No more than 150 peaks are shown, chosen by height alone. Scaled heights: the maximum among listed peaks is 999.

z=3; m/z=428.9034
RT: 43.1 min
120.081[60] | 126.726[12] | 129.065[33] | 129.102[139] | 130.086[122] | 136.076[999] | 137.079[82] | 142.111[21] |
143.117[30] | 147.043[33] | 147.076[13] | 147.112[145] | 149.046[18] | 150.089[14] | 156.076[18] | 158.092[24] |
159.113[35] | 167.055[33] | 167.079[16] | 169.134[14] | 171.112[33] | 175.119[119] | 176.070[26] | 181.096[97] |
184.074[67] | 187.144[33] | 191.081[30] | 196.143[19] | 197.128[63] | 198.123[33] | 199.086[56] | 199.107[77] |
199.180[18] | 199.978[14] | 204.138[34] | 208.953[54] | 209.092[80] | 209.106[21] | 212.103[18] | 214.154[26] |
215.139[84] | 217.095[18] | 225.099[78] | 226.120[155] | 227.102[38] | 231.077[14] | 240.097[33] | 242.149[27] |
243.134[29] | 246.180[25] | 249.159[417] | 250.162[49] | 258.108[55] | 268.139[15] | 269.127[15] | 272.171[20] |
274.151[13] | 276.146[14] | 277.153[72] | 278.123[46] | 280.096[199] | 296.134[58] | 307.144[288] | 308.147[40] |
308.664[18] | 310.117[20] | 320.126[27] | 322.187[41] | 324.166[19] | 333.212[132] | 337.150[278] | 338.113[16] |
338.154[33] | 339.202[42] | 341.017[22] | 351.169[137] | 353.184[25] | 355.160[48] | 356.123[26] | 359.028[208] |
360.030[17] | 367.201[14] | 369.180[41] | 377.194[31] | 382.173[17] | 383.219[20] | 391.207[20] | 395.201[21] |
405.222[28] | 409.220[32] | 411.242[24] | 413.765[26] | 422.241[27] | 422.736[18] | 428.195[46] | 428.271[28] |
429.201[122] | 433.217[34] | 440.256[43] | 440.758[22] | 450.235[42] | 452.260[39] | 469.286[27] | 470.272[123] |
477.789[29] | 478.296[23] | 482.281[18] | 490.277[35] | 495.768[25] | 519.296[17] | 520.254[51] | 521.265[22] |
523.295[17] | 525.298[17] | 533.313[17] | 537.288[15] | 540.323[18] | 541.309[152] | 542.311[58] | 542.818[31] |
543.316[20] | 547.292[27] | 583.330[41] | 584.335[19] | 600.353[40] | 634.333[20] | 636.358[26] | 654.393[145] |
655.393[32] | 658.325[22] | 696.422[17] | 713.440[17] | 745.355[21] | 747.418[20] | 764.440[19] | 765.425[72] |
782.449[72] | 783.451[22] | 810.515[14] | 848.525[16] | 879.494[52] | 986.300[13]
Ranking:
  YIEPQLAHSVK (firm, 99%)
Theoretical neutral mass: 1283.6874 Da
Mass error: +0.8 ppm
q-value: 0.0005
Observed mass: 1283.688 Da
What each peak is:
Y immonium 136.076
a2 249.159
int EPQ-H2O 337.150
int PQ 226.120
y5 541.309
y1 147.112
y6 654.393
y1-H2O 129.102
y3 333.212
y4 470.272
y1-NH3 130.086
int IE-CO 215.139
Y immonium isotope 137.079
int EP-H2O 209.092
int HS 225.099
int EP-CO 199.107
y7 782.449
b2 277.153
y7-NH3 765.425
y5 isotope 542.311
int AHS 296.134
y8 879.494
b9++ 520.254
a2 isotope 250.162
int EPQ 355.160
int AHS-H2O 278.123
y8++ 440.256
int PQL 339.202
int LAH 322.187
y4-H2O 452.260
int EP 227.102
int PQ-CO 198.123
int EPQ-H2O isotope 338.154
y6 isotope 655.393
int LAHS 409.220
int IE 243.134
int QL 242.149
int QL-CO 214.154
y2 246.180
y9-H2O++ 495.768
y8++ isotope 440.758
y7 isotope 783.451
int AHSV 395.201
int PQLAHS 634.333
y7-NH3++ 383.219
y5 2nd isotope 543.316
int HSV 324.166
y7-H2O 764.440
y5-H2O 523.295

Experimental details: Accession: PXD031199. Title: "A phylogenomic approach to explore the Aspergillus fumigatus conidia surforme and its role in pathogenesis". Experimental condition: material: conidial surface peptides (trypsin shaving); medium: potato dextrose agar. Proteolysis was carried out with trypsin. Note that the instrument was Q Exactive HF.